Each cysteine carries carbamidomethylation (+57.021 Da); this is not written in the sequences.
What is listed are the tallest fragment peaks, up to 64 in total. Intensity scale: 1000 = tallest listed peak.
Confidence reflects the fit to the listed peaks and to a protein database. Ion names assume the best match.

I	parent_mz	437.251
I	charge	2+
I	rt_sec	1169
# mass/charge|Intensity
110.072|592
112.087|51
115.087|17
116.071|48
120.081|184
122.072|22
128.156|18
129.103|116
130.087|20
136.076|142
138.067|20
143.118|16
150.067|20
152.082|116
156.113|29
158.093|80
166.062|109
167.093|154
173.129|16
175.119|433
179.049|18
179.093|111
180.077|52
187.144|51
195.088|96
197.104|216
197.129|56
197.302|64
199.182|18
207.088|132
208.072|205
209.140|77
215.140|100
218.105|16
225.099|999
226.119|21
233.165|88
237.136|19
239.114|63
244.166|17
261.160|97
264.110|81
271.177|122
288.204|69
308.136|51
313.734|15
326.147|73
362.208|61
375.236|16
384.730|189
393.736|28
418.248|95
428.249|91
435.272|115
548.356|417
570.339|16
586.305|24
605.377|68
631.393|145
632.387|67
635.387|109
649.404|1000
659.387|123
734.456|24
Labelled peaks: y1 = 175.119 | y2 = 288.204 | y3 = 435.272 | y4 = 548.356 | y5 = 649.404 | y6^2+ = 393.736 | b2 = 225.099 | b3 = 326.147 | b5 = 586.305 | y1-17 = 158.093 | y2-17 = 271.177 | y3-17 = 418.248 | y5-18 = 631.393 | y6-18^2+ = 384.730 | b2-18 = 207.088 | b3-18 = 308.136 | a2 = 197.104 | parent-18^2+ = 428.249 | int TL-28 = 187.144 | int TL-18 = 197.129 | int TL = 215.140 | int LF-28 = 233.165 | int HT = 239.114 | int LF = 261.160 | int TLF = 362.208 | imm. H = 110.072 | imm. R-17 = 112.087 | imm. F = 120.081
Possible sequences:
* SHTLFLR	0.99
Modifications: none
Formula: C40H64N12O10
Matched intensity: 73%
Bonds covered: 6 of 6
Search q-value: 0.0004
Residues the ladder does not order: none

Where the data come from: organism=Homo sapiens. The sample: material: sputum. Protein digestion was performed with trypsin. The instrument in this experiment was Q Exactive HF.